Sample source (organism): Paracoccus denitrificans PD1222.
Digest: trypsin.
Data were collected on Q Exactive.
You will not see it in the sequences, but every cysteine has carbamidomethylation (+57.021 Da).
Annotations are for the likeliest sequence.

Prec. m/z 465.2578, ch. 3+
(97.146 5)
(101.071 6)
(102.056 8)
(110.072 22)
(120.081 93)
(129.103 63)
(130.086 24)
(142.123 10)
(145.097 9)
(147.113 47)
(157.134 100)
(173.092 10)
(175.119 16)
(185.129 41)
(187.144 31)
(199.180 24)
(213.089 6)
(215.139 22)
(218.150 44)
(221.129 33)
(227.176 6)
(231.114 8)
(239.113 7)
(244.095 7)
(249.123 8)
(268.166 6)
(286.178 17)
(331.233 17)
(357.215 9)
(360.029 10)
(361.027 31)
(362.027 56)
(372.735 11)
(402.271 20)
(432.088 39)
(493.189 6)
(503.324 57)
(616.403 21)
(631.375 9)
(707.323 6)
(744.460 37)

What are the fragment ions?
imm. E 102.056
imm. F 120.081
y1-H2O 129.103
y1-NH3 130.086
y1 147.113
a2 187.144
b2 215.139
y2 218.150
internal ALT-H2O 268.166
internal ALT 286.178
y3 331.233
internal ALTA 357.215
y4 402.271
y5 503.324
y6 616.403
b6 707.323

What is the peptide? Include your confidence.
LTFTEDALTAIAK
Probability correct: 99%
Other contenders: none

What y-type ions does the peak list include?
y1, y2, y3, y4, y5 and y6.

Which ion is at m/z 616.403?
At m/z 616.403 the ion is y6, which denotes the last 6 residues (LTAIAK), charge 1+.

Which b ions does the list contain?
b2 and b6.

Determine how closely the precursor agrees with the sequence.
By calculation the m/z is 465.2573, which means an error of +1.1 ppm.